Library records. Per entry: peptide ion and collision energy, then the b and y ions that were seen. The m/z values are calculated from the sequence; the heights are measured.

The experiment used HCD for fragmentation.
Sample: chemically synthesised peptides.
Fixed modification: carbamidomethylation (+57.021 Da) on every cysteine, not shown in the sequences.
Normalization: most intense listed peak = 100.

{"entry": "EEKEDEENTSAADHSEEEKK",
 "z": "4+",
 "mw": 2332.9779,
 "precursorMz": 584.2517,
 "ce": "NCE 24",
 "peaks": [[147.11, 5, "y1"], [259.09, 3, "b2"], [275.21, 5, "y2"], [380.65, 1, "b6++"], [404.25, 1, "y3"], [410.86, 2, "y11+++"], [443.72, 5, "y7++"], [444.54, 8, "y12+++"], [445.17, 4, "b7++"], [482.55, 6, "y13+++"], [501.23, 1, "y8++"], [502.20, 4, "b8++"], [525.57, 1, "y14+++"], [536.75, 15, "y9++"], [552.72, 8, "b9++"], [568.58, 1, "y15+++"], [572.27, 56, "y10++"], [615.78, 100, "y11++"], [631.26, 4, "b5"], [666.31, 48, "y12++"], [692.64, 7, "y18+++"], [723.33, 43, "y13++"], [729.96, 2, "b19+++"], [735.65, 2, "y19+++"], [749.37, 2, "y6"], [760.30, 4, "b6"], [787.85, 5, "y14++"], [886.43, 1, "y7"], [889.34, 6, "b7"], [1001.45, 1, "y8"], [1003.39, 3, "b8"]]}

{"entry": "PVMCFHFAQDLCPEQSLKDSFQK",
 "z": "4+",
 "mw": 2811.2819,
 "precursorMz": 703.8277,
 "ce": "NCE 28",
 "peaks": [[147.11, 16, "y1"], [197.13, 50, "b2"], [275.17, 5, "y2"], [328.17, 4, "b3"], [386.67, 26, "b6++"], [460.20, 21, "b7++"], [476.76, 7, "y8++"], [495.72, 17, "b8++"], [509.27, 9, "y4"], [540.79, 11, "y9++"], [559.75, 12, "b9++"], [617.26, 42, "b10++"], [624.30, 11, "y5"], [653.84, 47, "y11++"], [673.80, 16, "b11++"], [726.68, 7, "y18+++"], [733.85, 25, "y12++"], [752.39, 10, "y6"], [753.82, 14, "b12++"], [768.68, 6, "b19+++"], [772.33, 9, "b6"], [775.70, 7, "y19+++"], [790.39, 17, "y13++"], [829.05, 17, "y20+++"], [847.91, 20, "y14++"], [872.73, 100, "y21+++"], [905.75, 29, "y22+++"], [911.94, 19, "y15++"], [947.45, 23, "y16++"], [952.51, 16, "y8"], [1020.99, 10, "y17++"], [1089.52, 4, "y18++"], [1306.66, 14, "y11"]]}

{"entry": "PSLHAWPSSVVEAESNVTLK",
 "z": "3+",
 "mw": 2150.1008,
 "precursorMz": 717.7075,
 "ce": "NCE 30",
 "peaks": [[147.11, 29, "y1"], [361.24, 29, "y3"], [395.21, 11, "b7++"], [438.72, 12, "b8++"], [482.24, 16, "b9++"], [506.27, 16, "b5"], [531.77, 14, "b10++"], [574.36, 9, "y5"], [661.39, 50, "y6"], [692.35, 79, "b6"], [790.43, 51, "y7"], [861.47, 100, "y8"], [876.44, 12, "b8"], [963.47, 45, "b9"], [990.51, 96, "y9"], [1062.54, 68, "b10"], [1089.58, 47, "y10"], [1161.61, 10, "b11"]]}

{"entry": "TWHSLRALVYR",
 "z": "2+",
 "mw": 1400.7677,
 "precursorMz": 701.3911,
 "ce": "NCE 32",
 "peaks": [[175.12, 100, "y1"], [288.13, 9, "b2"], [338.18, 10, "y2"], [425.19, 28, "b3"], [437.25, 8, "y3"], [483.27, 9, "b8++"], [489.30, 7, "y8++"], [512.23, 8, "b4"], [532.80, 9, "b9++"], [557.83, 16, "y9++"], [621.37, 19, "y5"], [650.87, 14, "y10++"], [777.47, 8, "y6"], [965.53, 11, "b8"], [977.59, 9, "y8"], [1064.60, 20, "b9"], [1227.66, 48, "b10"]]}

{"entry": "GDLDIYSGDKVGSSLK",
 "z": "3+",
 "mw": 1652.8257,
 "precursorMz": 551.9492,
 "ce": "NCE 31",
 "peaks": [[147.11, 22, "y1"], [173.06, 16, "b2"], [260.20, 6, "y2"], [286.14, 11, "b3"], [347.23, 3, "y3"], [401.17, 14, "b4"], [445.75, 8, "y9++"], [489.27, 33, "y10++"], [491.28, 10, "y5"], [570.80, 97, "y11++"], [590.35, 6, "y6"], [627.34, 64, "y12++"], [684.85, 100, "y13++"], [718.45, 4, "y7"], [741.40, 38, "y14++"], [890.49, 10, "y9"], [977.53, 19, "y10"], [1140.59, 8, "y11"]]}

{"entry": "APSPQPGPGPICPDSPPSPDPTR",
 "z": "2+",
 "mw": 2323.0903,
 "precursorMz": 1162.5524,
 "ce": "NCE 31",
 "peaks": [[169.10, 2, "b2"], [256.13, 3, "b3"], [373.22, 26, "y3"], [481.24, 11, "b5"], [635.31, 3, "b7"], [768.36, 3, "y14++"], [845.40, 21, "y16++"], [866.44, 19, "y8"], [873.91, 3, "y17++"], [922.44, 100, "y18++"], [953.47, 21, "y9"], [1034.99, 16, "y20++"], [1165.55, 15, "y11"], [1325.58, 12, "y12"], [1535.72, 9, "y14"], [1689.79, 7, "y16"], [1746.81, 3, "y17"], [1843.86, 18, "y18"]]}

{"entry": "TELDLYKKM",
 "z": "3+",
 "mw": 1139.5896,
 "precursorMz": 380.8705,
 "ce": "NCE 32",
 "peaks": [[150.06, 37, "y1"], [231.10, 62, "b2"], [278.15, 100, "y2"], [285.16, 4, "y4++"], [341.70, 21, "y5++"], [344.18, 7, "b3"], [399.21, 23, "y6++"], [406.25, 66, "y3"], [455.76, 18, "y7++"], [459.21, 5, "b4"], [520.28, 8, "y8++"], [569.31, 58, "y4"], [682.40, 29, "y5"], [797.42, 46, "y6"]]}

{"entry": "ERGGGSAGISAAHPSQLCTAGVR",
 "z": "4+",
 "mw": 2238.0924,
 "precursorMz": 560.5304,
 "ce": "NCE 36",
 "peaks": [[175.12, 20, "y1"], [331.21, 11, "y3"], [402.25, 18, "y4"], [503.29, 28, "y5"], [542.28, 7, "y16+++"], [544.25, 16, "b6"], [613.31, 9, "y11++"], [615.28, 12, "b7"], [663.32, 25, "y6"], [668.32, 9, "b15++"], [672.31, 100, "b8"], [727.86, 27, "y14++"], [732.35, 16, "b16++"], [776.41, 11, "y7"], [991.50, 9, "y9"], [1014.50, 6, "b12"], [1088.55, 75, "y10"], [1151.56, 10, "b13"]]}

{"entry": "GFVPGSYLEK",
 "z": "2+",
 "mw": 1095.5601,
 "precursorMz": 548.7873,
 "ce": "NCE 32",
 "peaks": [[147.11, 3, "y1"], [205.10, 49, "b2"], [276.16, 2, "y2"], [304.17, 8, "b3"], [389.24, 4, "y3"], [397.21, 74, "y7++"], [401.22, 1, "b4"], [446.74, 3, "y8++"], [552.30, 2, "y4"], [639.33, 4, "y5"], [696.36, 13, "y6"], [793.41, 100, "y7"], [892.48, 4, "y8"]]}

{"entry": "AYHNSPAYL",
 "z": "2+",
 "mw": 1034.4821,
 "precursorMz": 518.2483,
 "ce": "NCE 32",
 "peaks": [[132.10, 58, "y1"], [235.11, 3, "b2"], [287.12, 1, "b5++"], [295.17, 56, "y2"], [335.65, 14, "b6++"], [366.20, 1, "y3"], [371.17, 7, "b7++"], [372.17, 40, "b3"], [452.70, 2, "b8++"], [463.26, 2, "y4"], [486.21, 32, "b4"], [550.29, 1, "y5"], [573.24, 65, "b5"], [670.29, 19, "b6"], [741.33, 100, "b7"], [801.39, 1, "y7"], [904.39, 15, "b8"]]}

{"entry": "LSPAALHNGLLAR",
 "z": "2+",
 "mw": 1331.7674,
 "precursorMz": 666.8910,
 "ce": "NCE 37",
 "peaks": [[175.12, 16, "y1"], [201.12, 8, "b2"], [246.16, 5, "y2"], [298.18, 1, "b3"], [359.24, 4, "y3"], [369.21, 3, "b4"], [390.73, 28, "y7++"], [440.25, 7, "b5"], [447.27, 10, "y8++"], [472.32, 2, "y4"], [482.79, 17, "y9++"], [518.31, 14, "y10++"], [529.35, 21, "y5"], [553.33, 1, "b6"], [566.83, 58, "y11++"], [610.35, 12, "y12++"], [643.39, 56, "y6"], [780.45, 100, "y7"], [861.46, 2, "b9"], [893.53, 42, "y8"], [964.57, 34, "y9"], [1035.61, 23, "y10"], [1132.66, 27, "y11"], [1219.69, 2, "y12"]]}

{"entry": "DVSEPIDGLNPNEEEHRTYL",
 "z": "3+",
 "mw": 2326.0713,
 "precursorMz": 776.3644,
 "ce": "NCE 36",
 "peaks": [[132.10, 15, "y1"], [215.10, 100, "b2"], [302.13, 32, "b3"], [345.19, 8, "y5++"], [474.23, 8, "y7++"], [552.31, 23, "y4"], [644.30, 66, "y10++"], [689.37, 33, "y5"], [701.32, 25, "y11++"], [786.38, 20, "y13++"], [818.42, 20, "y6"], [843.89, 30, "y14++"], [900.43, 20, "y15++"], [947.46, 16, "y7"], [948.96, 38, "y16++"], [1076.50, 12, "y8"], [1287.60, 73, "y10"], [1401.64, 20, "y11"]]}

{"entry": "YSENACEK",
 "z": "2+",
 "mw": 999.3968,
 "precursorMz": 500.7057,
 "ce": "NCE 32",
 "peaks": [[147.11, 4, "y1"], [251.10, 18, "b2"], [276.16, 6, "y2"], [436.19, 18, "y3"], [507.22, 17, "y4"], [621.27, 36, "y5"], [750.31, 59, "y6"], [837.34, 100, "y7"]]}